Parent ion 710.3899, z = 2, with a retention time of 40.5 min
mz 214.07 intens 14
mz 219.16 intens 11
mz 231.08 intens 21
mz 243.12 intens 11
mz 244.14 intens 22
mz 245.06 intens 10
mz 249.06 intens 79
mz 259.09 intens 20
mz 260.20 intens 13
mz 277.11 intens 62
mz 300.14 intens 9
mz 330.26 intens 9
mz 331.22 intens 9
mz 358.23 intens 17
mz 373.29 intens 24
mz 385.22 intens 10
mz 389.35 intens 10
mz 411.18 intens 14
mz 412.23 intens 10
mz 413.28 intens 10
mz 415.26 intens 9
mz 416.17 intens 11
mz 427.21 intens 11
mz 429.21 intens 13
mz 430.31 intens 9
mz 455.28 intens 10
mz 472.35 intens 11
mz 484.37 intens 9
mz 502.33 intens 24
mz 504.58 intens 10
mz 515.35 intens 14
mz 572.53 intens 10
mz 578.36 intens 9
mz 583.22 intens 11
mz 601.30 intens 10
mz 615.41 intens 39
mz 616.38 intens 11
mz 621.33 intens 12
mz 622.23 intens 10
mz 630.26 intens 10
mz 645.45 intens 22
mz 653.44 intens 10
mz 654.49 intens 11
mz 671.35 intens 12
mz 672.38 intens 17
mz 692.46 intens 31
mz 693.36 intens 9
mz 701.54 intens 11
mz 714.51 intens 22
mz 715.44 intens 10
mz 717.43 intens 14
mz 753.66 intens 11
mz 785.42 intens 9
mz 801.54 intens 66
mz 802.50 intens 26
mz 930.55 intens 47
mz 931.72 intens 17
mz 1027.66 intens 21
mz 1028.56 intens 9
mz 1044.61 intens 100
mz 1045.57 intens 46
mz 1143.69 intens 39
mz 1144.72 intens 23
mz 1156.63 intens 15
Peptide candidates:
#1 EFVNESVLELIK (prob. 0.99)
Modifications: none | Formula: C65H106N14O21 | Mass error: -0.3 ppm | Cleavages seen: 9 of 11 | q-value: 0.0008 | Observed mass: 1418.765 Da | Order not fixed by the main ion series: E1-F2, I11-K12
Identified fragments:
260.20  y2
373.29  y3
502.33  y4
615.41  y5
714.51  y6
801.54  y7
930.55  y8
1044.61  y9
1143.69  y10
572.53  y10^2
277.11  b2
259.09  b2-H2O
601.30  b5-H2O
249.06  a2
358.23  b3-H2O or y6^2
701.54  p-H2O^2
616.38  y5 M+1
715.44  y6 M+1
802.50  y7 M+1
931.72  y8 M+1
1045.57  y9 M+1
1144.72  y10 M+1

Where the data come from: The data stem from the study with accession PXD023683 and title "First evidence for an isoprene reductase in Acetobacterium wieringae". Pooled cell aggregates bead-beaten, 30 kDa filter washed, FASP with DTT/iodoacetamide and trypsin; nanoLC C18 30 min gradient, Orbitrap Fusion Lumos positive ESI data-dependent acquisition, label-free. Sample details: organism: enrichment culture (Acetobacterium wieringae and Comamonas sp.); material: cells; medium: H2/bicarbonate minimal medium; treatment: no isoprene; time: 10 days. Proteolysis: trypsin. Instrument used: Orbitrap Fusion Lumos. Fragmentation used: HCD. MS2 resolution: low (0.5 m/z tolerance).